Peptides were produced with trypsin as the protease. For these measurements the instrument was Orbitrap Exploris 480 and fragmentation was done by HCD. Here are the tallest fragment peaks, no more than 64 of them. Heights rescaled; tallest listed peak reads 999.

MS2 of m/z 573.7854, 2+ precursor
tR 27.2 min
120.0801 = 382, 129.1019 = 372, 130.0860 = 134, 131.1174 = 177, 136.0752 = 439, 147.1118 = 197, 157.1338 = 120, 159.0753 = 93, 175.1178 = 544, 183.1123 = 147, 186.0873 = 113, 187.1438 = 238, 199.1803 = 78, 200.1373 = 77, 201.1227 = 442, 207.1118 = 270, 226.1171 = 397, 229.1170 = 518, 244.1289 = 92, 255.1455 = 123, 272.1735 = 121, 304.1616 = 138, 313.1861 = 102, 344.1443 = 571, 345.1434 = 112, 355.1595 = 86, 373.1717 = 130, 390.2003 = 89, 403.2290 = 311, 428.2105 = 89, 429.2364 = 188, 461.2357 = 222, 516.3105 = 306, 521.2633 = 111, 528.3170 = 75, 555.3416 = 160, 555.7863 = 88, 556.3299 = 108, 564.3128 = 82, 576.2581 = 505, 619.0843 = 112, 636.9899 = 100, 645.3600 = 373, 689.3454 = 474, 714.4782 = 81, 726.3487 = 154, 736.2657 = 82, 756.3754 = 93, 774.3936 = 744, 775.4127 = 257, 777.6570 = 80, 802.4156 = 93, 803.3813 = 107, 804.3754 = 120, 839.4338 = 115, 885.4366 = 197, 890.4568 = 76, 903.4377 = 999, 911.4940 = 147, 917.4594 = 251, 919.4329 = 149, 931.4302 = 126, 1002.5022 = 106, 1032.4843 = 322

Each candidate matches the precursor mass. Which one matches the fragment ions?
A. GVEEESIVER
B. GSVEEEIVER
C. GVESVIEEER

B, GSVEEEIVER. In terms of matched b and y ions, the counts are 4 for A, 10 for B and 4 for C.

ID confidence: confident
Peak identities: 175.1178 y1 +R | 304.1616 y2 +E | 403.2290 y3 +V | 516.3105 y4 +I | 645.3600 y5 +E | 774.3936 y6 +E | 903.4377 y7 +E | 1002.5022 y8 +V | 244.1289 b3 +GSV | 373.1717 b4 +E | 756.3754 y6-H2O | 885.4366 y7-H2O | 226.1171 b3-H2O | 355.1595 b4-H2O